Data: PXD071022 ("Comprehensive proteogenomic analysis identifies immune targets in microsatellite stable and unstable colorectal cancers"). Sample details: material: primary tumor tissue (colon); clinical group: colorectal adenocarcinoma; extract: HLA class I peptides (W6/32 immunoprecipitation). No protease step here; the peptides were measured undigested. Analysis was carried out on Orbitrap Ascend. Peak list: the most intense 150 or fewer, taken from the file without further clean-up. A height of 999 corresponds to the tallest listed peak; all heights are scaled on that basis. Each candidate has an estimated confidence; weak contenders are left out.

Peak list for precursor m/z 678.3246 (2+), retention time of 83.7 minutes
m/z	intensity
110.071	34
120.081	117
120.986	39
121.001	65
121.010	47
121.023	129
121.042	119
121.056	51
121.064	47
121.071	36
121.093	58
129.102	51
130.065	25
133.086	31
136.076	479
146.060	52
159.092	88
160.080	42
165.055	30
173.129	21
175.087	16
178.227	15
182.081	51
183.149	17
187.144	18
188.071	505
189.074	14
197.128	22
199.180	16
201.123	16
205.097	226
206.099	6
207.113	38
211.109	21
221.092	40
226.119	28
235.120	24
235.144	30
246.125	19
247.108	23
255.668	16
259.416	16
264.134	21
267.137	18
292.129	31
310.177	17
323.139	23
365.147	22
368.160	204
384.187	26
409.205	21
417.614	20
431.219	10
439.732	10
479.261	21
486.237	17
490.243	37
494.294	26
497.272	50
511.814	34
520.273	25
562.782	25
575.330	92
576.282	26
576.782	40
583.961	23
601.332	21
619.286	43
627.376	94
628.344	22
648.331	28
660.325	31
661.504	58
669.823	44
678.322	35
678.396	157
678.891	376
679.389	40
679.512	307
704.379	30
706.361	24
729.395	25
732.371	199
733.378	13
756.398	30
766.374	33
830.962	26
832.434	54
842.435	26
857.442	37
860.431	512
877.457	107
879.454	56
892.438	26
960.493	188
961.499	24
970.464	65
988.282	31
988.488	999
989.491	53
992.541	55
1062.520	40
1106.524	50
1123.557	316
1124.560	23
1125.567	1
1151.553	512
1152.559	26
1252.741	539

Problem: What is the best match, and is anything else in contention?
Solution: MTTRELQQYW
Estimated probability: 99%

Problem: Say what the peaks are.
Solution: b(8) = 988.488, b(7) = 860.431, b(9) = 1151.553, immonium Y = 136.076, y(8) = 1123.557, y(1) = 205.097, y(2) = 368.160, b(6) = 732.371, a(8) = 960.493, immonium W = 159.092, a(7) = 832.434, b(8) M+1 = 989.491, y(8)-NH3 = 1106.524, b(5) = 619.286, b(4) = 490.243, parent++ = 678.322, internal QY = 292.129, a(6) = 704.379, b(9) M+1 = 1152.559, b(9)++ = 576.282, a(8) M+1 = 961.499, y(8) M+1 = 1124.560, internal QY-CO = 264.134, b(8)-NH3++ = 486.237, b(6) M+1 = 733.378, y(1) M+1 = 206.099, y(8) M+2 = 1125.567